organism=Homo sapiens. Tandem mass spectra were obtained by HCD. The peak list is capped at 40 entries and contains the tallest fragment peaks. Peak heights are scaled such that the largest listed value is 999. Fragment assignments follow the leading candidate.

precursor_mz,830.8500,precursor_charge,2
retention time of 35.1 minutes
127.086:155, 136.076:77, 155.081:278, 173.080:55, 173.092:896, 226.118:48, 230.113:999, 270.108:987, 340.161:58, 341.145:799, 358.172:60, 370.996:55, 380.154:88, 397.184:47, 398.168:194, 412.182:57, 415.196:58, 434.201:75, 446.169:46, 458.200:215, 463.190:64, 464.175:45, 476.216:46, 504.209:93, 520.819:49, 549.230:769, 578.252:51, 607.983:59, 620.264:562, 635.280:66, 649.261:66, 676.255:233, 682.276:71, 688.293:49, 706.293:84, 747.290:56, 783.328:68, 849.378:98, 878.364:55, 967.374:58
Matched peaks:
173.092,y2 +PG
230.113,y3 +G
358.172,y4 +Q
415.196,y5 +G
578.252,y6 +Y
635.280,y7 +G
878.364,y10 +GDA
434.201,b5
549.230,b6 +D
620.264,b7 +A
783.328,b8 +Y
155.081,y2-H2O
340.161,y4-H2O
341.145,y4-NH3
398.168,y5-NH3
226.118,internal-APG
270.108,internal-PGD
504.209,internal-PGDAY
136.076,imm(Y)
Ranked matches: {"(pyro)-QPAPGDAYGDAGYGQGPG": "very strong, 99%"}
Elemental formula: C72H97N19O27; Calculated monoisotopic mass: 1659.6801 Da; Share of listed intensity explained: 79%; Backbone bonds with an ion: 10 of 17; Protein match: Synaptophysin (SYP, P08247); Protein's organism: Homo sapiens